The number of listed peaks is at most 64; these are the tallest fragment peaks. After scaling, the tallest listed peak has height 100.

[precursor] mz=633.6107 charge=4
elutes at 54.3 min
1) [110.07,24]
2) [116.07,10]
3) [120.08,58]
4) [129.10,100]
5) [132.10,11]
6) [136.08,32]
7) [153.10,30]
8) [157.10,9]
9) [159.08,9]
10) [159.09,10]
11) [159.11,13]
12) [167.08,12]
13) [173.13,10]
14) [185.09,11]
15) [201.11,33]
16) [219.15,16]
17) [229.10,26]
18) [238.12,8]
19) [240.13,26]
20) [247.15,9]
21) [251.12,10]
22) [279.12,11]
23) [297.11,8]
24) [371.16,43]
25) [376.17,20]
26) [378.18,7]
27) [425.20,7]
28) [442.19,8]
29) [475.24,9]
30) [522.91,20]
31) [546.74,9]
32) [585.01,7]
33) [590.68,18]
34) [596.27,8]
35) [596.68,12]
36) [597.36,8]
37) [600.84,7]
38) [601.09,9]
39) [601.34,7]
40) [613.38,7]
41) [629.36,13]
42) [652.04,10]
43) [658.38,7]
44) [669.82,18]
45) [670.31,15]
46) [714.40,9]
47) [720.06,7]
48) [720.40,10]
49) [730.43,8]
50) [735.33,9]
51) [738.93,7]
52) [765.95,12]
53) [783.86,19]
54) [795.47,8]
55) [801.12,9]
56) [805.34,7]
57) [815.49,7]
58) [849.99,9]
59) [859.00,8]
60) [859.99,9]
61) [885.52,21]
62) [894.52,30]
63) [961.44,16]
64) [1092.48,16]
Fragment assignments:
136.08	imm Y
132.10	y_1
173.13	a_2
859.99	y_14 2+
795.47	y_13 2+
738.93	y_12 2+
613.38	b_6
Ranking:
1) TVRGAKAEEILEKGLKVREYEL (0.60)

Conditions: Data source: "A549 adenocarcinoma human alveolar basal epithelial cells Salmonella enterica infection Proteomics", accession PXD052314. The study's record names Escherichia coli and Homo sapiens. Sample details: strain: A549; material: cells. The analysis was done without digesting the sample with a protease. Spectra from Orbitrap Exploris 480, fragmentation method HCD.